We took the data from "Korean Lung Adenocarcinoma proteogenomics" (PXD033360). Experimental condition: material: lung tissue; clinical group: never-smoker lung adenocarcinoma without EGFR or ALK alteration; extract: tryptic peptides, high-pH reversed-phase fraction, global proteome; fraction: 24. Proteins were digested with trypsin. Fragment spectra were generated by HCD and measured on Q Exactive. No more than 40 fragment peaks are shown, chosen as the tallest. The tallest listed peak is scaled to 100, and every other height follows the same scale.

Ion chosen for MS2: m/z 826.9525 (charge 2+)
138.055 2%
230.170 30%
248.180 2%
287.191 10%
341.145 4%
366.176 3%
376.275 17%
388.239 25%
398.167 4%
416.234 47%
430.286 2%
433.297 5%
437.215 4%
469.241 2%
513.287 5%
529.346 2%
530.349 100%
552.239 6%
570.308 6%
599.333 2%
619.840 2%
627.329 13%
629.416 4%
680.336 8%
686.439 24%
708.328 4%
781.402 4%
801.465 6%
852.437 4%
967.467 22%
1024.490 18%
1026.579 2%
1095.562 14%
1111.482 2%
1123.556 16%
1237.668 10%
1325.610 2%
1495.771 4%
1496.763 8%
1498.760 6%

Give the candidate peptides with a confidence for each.
#1 [TMT6plex]-GEPGGPGADGVPGK[TMT6plex] | 0.99

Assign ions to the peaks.
230.170 [cleaved tag] | 287.191 [b1] | 341.145 [int(EPGG)] | 366.176 [int(PGGPG)] | 376.275 [y1] | 388.239 [a2] | 398.167 [int(PGADG)] | 416.234 [b2] | 433.297 [y2] | 437.215 [int(PGGPGA)] | 513.287 [b3] | 530.349 [y3] | 570.308 [b4] | 599.333 [a5] | 627.329 [b5] | 629.416 [y4] | 686.439 [y5] | 781.402 [b7] | 801.465 [y6] | 852.437 [b8] | 967.467 [b9] | 1024.490 [b10] | 1026.579 [y9] | 1095.562 [a11] | 1123.556 [b11] | 1237.668 [y12]

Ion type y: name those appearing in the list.
y1, y2, y3, y4, y5, y6, y9 and y12.

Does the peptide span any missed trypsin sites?
No.

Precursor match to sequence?
The calculated value is m/z 826.9540, and the resulting error is -1.9 ppm.